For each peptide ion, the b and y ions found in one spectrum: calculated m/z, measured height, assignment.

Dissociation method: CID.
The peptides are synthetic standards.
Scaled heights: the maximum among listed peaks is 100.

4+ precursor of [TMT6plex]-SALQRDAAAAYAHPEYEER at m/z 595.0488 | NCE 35
#1 175.119|2.0 "y1"
#2 304.162|11.0 "y2"
#3 393.245|2.0 "b5 2+"
#4 411.685|22.0 "y6 2+"
#5 433.204|2.0 "y3"
#6 450.759|5.0 "b6 2+"
#7 480.215|5.0 "y7 2+"
#8 486.277|2.0 "b7 2+"
#9 493.228|2.0 "y13 3+"
#10 501.323|3.0 "b3"
#11 515.733|3.0 "y8 2+"
#12 519.277|15.0 "b13 3+"
#13 521.796|3.0 "b8 2+"
#14 531.571|3.0 "y14 3+"
#15 551.628|2.0 "b14 3+"
#16 557.314|17.0 "b9 2+"
#17 583.604|9.0 "y15 3+"
#18 626.291|1.0 "y16 3+"
#19 629.382|3.0 "b4"
#20 632.783|2.0 "y10 2+"
#21 648.997|5.0 "b16 3+"
#22 668.302|3.0 "y11 2+"
#23 674.365|39.0 "b11 2+"
#24 687.664|2.0 "y18 3+"
#25 692.011|46.0 "b17 3+"
#26 703.820|3.0 "y12 2+"
#27 709.883|100.0 "b12 2+"
#28 725.310|7.0 "y5"
#29 735.025|13.0 "b18 3+"
#30 739.339|3.0 "y13 2+"
#31 778.413|25.0 "b13 2+"
#32 796.852|1.0 "y14 2+"
#33 822.363|45.0 "y6"
#34 959.422|3.0 "y7"
#35 1030.459|1.0 "y8"
#36 1030.993|2.0 "y18 2+"
#37 1418.759|2.0 "b12"

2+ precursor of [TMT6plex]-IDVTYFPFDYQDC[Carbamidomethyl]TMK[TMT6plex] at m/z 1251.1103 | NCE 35
#1 376.276|5.0 "y1"
#2 458.281|34.0 "b2"
#3 507.316|4.0 "y2"
#4 557.350|18.0 "b3"
#5 608.364|4.0 "y3"
#6 658.397|28.0 "b4"
#7 767.349|2.0 "y10 2+"
#8 768.395|14.0 "y4"
#9 821.461|51.0 "b5"
#10 840.884|3.0 "y11 2+"
#11 883.422|7.0 "y5"
#12 968.529|88.0 "b6"
#13 1011.480|7.0 "y6"
#14 1065.582|3.0 "b7"
#15 1174.543|70.0 "y7"
#16 1212.650|4.0 "b8"
#17 1289.570|10.0 "y8"
#18 1327.677|42.0 "b9"
#19 1436.639|6.0 "y9"
#20 1490.740|4.0 "b10"
#21 1533.692|100.0 "y10"
#22 1618.799|2.0 "b11"
#23 1680.760|35.0 "y11"
#24 1733.826|11.0 "b12"
#25 1843.823|10.0 "y12"
#26 1944.871|15.0 "y13"
#27 1994.904|3.0 "b14"

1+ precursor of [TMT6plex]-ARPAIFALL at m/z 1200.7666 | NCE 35
#1 457.308|25.0 "b2"
#2 554.361|1.0 "b3"
#3 625.398|7.0 "b4"
#4 738.482|8.0 "b5"
#5 744.465|7.0 "y7"
#6 885.551|16.0 "b6"
#7 900.567|9.0 "y8"
#8 956.588|41.0 "b7"
#9 1069.672|100.0 "b8"

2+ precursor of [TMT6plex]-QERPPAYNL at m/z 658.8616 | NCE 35
#1 246.145|5.0 "y2"
#2 358.229|21.0 "b1"
#3 370.716|1.0 "b4 2+"
#4 409.208|3.0 "y3"
#5 419.243|2.0 "b5 2+"
#6 454.761|12.0 "b6 2+"
#7 480.245|1.0 "y4"
#8 487.271|36.0 "b2"
#9 536.293|36.0 "b7 2+"
#10 577.298|6.0 "y5"
#11 593.314|100.0 "b8 2+"
#12 643.372|48.0 "b3"
#13 674.351|81.0 "y6"
#14 740.425|1.0 "b4"
#15 830.452|41.0 "y7"
#16 908.515|10.0 "b6"
#17 959.495|32.0 "y8"
#18 1071.578|18.0 "b7"
#19 1185.621|3.0 "b8"

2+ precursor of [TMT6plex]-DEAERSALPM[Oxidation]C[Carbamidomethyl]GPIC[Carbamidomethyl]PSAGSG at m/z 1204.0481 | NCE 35
#1 345.197|2.0 "b1"
#2 474.240|3.0 "b2"
#3 475.215|7.0 "y6"
#4 545.277|2.0 "b3"
#5 635.245|7.0 "y7"
#6 673.335|1.0 "b10 2+"
#7 674.319|4.0 "b4"
#8 830.421|5.0 "b5"
#9 845.382|4.0 "y9"
#10 886.929|4.0 "b14 2+"
#11 902.404|7.0 "y10"
#12 917.453|4.0 "b6"
#13 931.913|2.0 "y18 2+"
#14 966.944|6.0 "b15 2+"
#15 967.432|3.0 "y19 2+"
#16 988.490|14.0 "b7"
#17 1015.471|3.0 "b16 2+"
#18 1031.953|4.0 "y20 2+"
#19 1058.987|6.0 "b17 2+"
#20 1062.434|11.0 "y11"
#21 1094.505|6.0 "b18 2+"
#22 1101.574|100.0 "b8"
#23 1123.016|5.0 "b19 2+"
#24 1166.532|7.0 "b20 2+"
#25 1306.522|38.0 "y13"
#26 1345.662|3.0 "b10"
#27 1419.607|4.0 "y14"
#28 1505.693|1.0 "b11"
#29 1562.714|5.0 "b12"
#30 1733.777|2.0 "y17"
#31 1772.851|8.0 "b14"
#32 1932.881|3.0 "b15"
#33 1933.856|3.0 "y19"

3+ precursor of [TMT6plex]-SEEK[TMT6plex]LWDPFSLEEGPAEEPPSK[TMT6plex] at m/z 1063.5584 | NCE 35
#1 329.210|2.0 "y4 2+"
#2 376.276|5.0 "y1"
#3 446.245|1.0 "b2"
#4 463.308|2.0 "y2"
#5 466.776|2.0 "b4 2+"
#6 523.318|3.0 "b5 2+"
#7 542.298|4.0 "y8 2+"
#8 560.361|7.0 "y3"
#9 570.809|1.0 "y9 2+"
#10 575.287|2.0 "b3"
#11 616.358|2.0 "b6 2+"
#12 635.330|1.0 "y10 2+"
#13 657.413|62.0 "y4"
#14 673.871|100.0 "b7 2+"
#15 699.851|2.0 "y11 2+"
#16 722.398|2.0 "b8 2+"
#17 786.456|10.0 "y5"
#18 795.932|4.0 "b9 2+"
#19 839.448|3.0 "b10 2+"
#20 873.443|4.0 "y14 2+"
#21 895.990|6.0 "b11 2+"
#22 915.498|5.0 "y6"
#23 921.970|5.0 "y15 2+"
#24 932.545|3.0 "b4"
#25 960.511|16.0 "b12 2+"
#26 979.483|1.0 "y16 2+"
#27 986.536|2.0 "y7"
#28 1025.033|36.0 "b13 2+"
#29 1045.629|9.0 "b5"
#30 1053.543|8.0 "b14 2+"
#31 1083.588|10.0 "y8"
#32 1129.065|3.0 "y18 2+"
#33 1137.588|9.0 "b16 2+"
#34 1140.610|15.0 "y9"
#35 1202.110|23.0 "b17 2+"
#36 1231.709|3.0 "b6"
#37 1266.631|65.0 "b18 2+"
#38 1269.652|7.0 "y10"
#39 1307.694|3.0 "y19 2+"
#40 1315.157|3.0 "b19 2+"
#41 1346.736|20.0 "b7"
#42 1363.684|2.0 "b20 2+"
#43 1398.695|5.0 "y11"
#44 1407.200|2.0 "b21 2+"
#45 1590.857|2.0 "b9"
#46 1598.811|1.0 "y13"
#47 1842.932|12.0 "y15"

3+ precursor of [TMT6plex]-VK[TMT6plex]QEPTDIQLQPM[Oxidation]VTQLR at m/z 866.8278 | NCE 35
#1 407.781|2.6 "b3 2+"
#2 416.262|2.6 "y3"
#3 430.737|12.8 "y7 2+"
#4 472.302|30.8 "b4 2+"
#5 517.309|7.7 "y4"
#6 571.353|10.3 "b6 2+"
#7 616.378|7.7 "y5"
#8 671.879|7.7 "y11 2+"
#9 763.413|2.6 "y6"
#10 805.980|100.0 "b10 2+"
#11 828.443|5.1 "y14 2+"
#12 860.466|5.1 "y7"
#13 870.009|38.5 "b11 2+"
#14 918.535|5.1 "b12 2+"
#15 943.598|12.8 "b4"
#16 988.524|25.6 "y8"
#17 992.053|2.6 "b13 2+"
#18 1041.587|5.1 "b14 2+"
#19 1101.609|20.5 "y9"
#20 1135.622|2.6 "y17 2+"
#21 1141.698|5.1 "b6"
#22 1212.682|7.7 "b17 2+"
#23 1229.667|10.3 "y10"
#24 1256.725|7.7 "b7"
#25 1342.751|20.5 "y11"
#26 1369.809|7.7 "b8"
#27 1497.868|5.1 "b9"
#28 1610.952|5.1 "b10"
#29 1655.879|5.1 "y14"
#30 1739.010|5.1 "b11"

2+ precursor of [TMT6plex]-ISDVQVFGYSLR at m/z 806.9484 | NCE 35
#1 288.203|4.0 "y2"
#2 343.254|16.0 "b1"
#3 375.235|3.0 "y3"
#4 430.286|9.0 "b2"
#5 534.795|1.0 "y9 2+"
#6 538.298|3.0 "y4"
#7 545.313|91.0 "b3"
#8 595.320|9.0 "y5"
#9 644.382|14.0 "b4"
#10 742.388|21.0 "y6"
#11 772.440|24.0 "b5"
#12 841.457|8.0 "y7"
#13 871.509|24.0 "b6"
#14 969.515|16.0 "y8"
#15 1018.577|11.0 "b7"
#16 1068.584|100.0 "y9"
#17 1075.599|8.0 "b8"
#18 1183.611|8.0 "y10"
#19 1238.662|13.0 "b9"
#20 1270.643|44.0 "y11"
#21 1325.694|11.0 "b10"
#22 1438.778|8.0 "b11"

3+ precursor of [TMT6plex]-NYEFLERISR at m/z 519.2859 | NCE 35
#1 175.119|8.4 "y1"
#2 188.121|1.1 "y3 2+"
#3 262.151|6.3 "y2"
#4 266.172|26.3 "y4 2+"
#5 330.693|3.2 "y5 2+"
#6 344.213|9.5 "b1"
#7 375.235|14.7 "y3"
#8 387.235|2.1 "y6 2+"
#9 460.769|100.0 "y7 2+"
#10 507.276|22.1 "b2"
#11 531.336|4.2 "y4"
#12 591.311|25.3 "b7 2+"
#13 606.822|10.5 "y9 2+"
#14 636.319|92.6 "b3"
#15 647.853|6.3 "b8 2+"
#16 660.379|3.2 "y5"
#17 691.369|31.6 "b9 2+"
#18 773.463|1.1 "y6"
#19 783.387|35.8 "b4"
#20 896.472|8.4 "b5"
#21 1025.514|10.5 "b6"